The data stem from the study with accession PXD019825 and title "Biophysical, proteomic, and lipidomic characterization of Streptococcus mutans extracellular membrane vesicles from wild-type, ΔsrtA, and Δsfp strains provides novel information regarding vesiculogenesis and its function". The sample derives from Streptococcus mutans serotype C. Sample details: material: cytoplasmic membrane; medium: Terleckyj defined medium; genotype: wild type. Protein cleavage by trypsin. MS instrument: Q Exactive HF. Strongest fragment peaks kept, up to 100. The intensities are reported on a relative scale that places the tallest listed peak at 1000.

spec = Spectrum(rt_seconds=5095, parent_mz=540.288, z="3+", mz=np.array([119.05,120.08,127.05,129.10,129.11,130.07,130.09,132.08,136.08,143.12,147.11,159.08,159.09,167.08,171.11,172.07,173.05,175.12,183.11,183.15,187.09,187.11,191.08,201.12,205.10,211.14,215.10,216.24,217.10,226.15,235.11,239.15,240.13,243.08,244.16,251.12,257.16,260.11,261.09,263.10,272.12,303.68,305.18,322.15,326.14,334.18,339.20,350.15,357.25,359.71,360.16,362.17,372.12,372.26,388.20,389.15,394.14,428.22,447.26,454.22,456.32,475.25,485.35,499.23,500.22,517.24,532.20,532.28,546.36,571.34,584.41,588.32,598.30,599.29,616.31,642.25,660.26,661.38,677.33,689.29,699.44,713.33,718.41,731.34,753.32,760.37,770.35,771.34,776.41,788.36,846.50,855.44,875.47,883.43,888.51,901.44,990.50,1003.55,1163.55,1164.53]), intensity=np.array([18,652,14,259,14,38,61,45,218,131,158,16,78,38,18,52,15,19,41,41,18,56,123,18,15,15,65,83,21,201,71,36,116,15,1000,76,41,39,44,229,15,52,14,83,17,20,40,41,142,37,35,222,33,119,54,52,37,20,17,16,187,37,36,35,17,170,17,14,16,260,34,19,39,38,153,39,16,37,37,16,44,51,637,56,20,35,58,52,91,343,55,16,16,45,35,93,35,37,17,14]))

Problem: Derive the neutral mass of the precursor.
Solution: 1617.842 Da = 3 × (m/z − 1.00728).

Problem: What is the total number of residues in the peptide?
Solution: Length: 14 residues.

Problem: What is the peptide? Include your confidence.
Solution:
1) QMEVDGIFDVLPKK	high, 85%
2) QMEVDGIFDVLKPK	very low, 15%
These differ by one swap of neighbours.

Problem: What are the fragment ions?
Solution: Imm-F at 120.08; y1-H2O at 129.10; y1-NH3 at 130.09; y1 at 147.11; b2-NH3 at 243.08; b2 at 260.11; b3-NH3 at 372.12; y3 at 372.26; b3 at 389.15; y4 at 485.35; y5 at 584.41; b6-H2O at 642.25; b6 at 660.26; y6 at 699.44; y7 at 846.50

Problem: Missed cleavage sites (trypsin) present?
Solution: The missed-cleavage count is 1, with no cut after K13.

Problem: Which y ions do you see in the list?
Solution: y1, y3, y4, y5, y6 and y7.

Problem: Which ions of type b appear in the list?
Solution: b2, b3 and b6.